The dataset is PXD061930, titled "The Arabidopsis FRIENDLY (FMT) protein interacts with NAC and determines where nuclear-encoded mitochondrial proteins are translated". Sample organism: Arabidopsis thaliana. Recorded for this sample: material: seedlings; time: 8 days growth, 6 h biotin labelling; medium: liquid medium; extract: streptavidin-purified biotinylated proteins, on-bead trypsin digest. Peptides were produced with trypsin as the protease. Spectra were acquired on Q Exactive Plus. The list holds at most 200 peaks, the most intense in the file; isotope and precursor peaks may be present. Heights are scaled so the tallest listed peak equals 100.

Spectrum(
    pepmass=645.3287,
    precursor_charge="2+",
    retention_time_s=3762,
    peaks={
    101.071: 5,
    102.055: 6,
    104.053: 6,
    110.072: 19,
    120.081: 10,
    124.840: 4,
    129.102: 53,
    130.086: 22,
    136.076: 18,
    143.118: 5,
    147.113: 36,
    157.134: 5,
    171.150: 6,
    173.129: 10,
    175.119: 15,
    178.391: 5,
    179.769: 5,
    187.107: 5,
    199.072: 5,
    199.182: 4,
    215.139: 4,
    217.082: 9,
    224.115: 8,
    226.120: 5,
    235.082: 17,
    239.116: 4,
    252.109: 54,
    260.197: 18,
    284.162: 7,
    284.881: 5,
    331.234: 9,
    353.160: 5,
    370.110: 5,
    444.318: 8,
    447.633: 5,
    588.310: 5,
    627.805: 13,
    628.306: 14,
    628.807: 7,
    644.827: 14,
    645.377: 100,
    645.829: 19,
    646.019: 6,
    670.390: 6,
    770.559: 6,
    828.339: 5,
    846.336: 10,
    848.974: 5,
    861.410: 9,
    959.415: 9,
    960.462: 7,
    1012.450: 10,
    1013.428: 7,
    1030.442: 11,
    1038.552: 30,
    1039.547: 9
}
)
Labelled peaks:
147.113,y1
260.197,y2
331.234,y3
444.318,y4
1038.552,y9
588.310,y10++
252.109,b2
353.160,b3
846.336,b7
959.415,b8
129.102,y1-H2O
130.086,y1-NH3
235.082,b2-NH3
1012.450,b9-H2O
1013.428,b9-NH3
224.115,a2
199.072,SE-H2O internal
217.082,SE internal
102.055,immonium E
110.072,immonium H
136.076,immonium Y
1039.547,y9 isotope
Proposed peptide: NHTNYSELALK (0.99)
Modified residues: none | Monoisotopic mass: 1288.6412 Da | Error: +1.3 ppm | Intensity explained: 52% | Bonds covered: 7 of 10 | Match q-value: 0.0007